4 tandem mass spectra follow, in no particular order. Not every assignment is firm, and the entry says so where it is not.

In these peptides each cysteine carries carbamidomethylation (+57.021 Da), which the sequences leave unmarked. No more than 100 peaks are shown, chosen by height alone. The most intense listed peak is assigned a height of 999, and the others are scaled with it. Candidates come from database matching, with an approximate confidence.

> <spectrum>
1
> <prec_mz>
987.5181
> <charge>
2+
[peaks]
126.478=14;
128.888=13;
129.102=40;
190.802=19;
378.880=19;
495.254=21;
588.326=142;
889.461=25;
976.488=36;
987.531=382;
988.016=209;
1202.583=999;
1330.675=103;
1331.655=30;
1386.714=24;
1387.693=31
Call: VLSSGSLKPESSVDIWNR
Match probability: 90%
Also possible: -
Calculated mass: 1973.0218 Da
Precursor mass error: -0.1 ppm
Cleavages seen: 5 of 17
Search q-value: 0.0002
Protein's organism: Trichoplusia ni
Peak identities:
y4 588.326
y7 889.461
y8 976.488
y10 1202.583
y11 1330.675
b14 1386.714

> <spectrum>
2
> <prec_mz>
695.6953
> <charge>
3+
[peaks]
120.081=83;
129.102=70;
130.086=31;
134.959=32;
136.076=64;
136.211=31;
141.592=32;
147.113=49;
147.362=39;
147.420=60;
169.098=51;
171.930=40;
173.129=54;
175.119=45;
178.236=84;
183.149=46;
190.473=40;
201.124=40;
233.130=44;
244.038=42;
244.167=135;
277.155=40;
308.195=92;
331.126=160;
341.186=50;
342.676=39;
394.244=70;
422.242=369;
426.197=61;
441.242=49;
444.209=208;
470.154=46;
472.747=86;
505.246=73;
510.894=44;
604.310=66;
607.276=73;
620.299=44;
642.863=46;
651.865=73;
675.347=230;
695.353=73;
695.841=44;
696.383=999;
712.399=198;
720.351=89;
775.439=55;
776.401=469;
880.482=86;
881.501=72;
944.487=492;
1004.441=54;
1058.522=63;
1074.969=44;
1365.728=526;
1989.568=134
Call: ISDGAIYPPLNPATAVM(ox)NPK
Match probability: 99%
Also possible: -
Calculated mass: 2084.0612 Da
Precursor mass error: +1.4 ppm
Cleavages seen: 11 of 19
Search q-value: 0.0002
Protein's organism: Trichoplusia ni
Peak identities:
y1-H2O 129.102
y1-NH3 130.086
immonium Y 136.076
y1 147.113
int. PA 169.098
a2 173.129
b2 201.124
y2 244.167
int. IY 277.155
int. PPL 308.195
int. SDGA 331.126
y3-NH3 341.186
int. PPLN 422.242
b5-H2O 426.197
b5 444.209
y9++ 472.747
y4 505.246
y5 604.310
y6 675.347
y7-CH4SO 712.399
b7 720.351
y7 776.401
y9 944.487
y10 1058.522
y13 1365.728

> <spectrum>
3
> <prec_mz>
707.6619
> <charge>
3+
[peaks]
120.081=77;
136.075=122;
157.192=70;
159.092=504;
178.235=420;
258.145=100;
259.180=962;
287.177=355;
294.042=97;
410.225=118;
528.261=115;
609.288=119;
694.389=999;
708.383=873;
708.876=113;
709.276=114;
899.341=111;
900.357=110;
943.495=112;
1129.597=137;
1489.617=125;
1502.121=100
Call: HMEDLDSAWDNITALYAR
Match probability: 60%
Also possible: -
Peak identities:
immonium Y 136.075
immonium W 159.092
y6 694.389
b8 899.341

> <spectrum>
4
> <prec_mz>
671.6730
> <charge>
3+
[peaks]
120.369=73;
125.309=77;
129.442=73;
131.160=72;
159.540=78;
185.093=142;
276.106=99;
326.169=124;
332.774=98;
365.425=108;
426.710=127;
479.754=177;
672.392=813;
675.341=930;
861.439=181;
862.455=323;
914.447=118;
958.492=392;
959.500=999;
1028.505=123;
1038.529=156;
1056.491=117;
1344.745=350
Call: DPLFAHSTVSPSVDEQKR
Match probability: 60%
Also possible: -
Peak identities:
a2 185.093
b3 326.169
y8++ 479.754
y5 675.341
y7 861.439
y8 958.492
y9-NH3 1028.505

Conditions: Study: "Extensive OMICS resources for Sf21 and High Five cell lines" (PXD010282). Species in the dataset: Spodoptera frugiperda and Trichoplusia ni. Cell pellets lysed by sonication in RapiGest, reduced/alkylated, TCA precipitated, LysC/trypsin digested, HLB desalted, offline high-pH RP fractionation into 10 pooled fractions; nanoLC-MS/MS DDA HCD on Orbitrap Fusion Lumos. Proteins were digested with trypsin. Peaks come from MaxQuant's processed lists, in which most multiply charged fragments are given as 1+.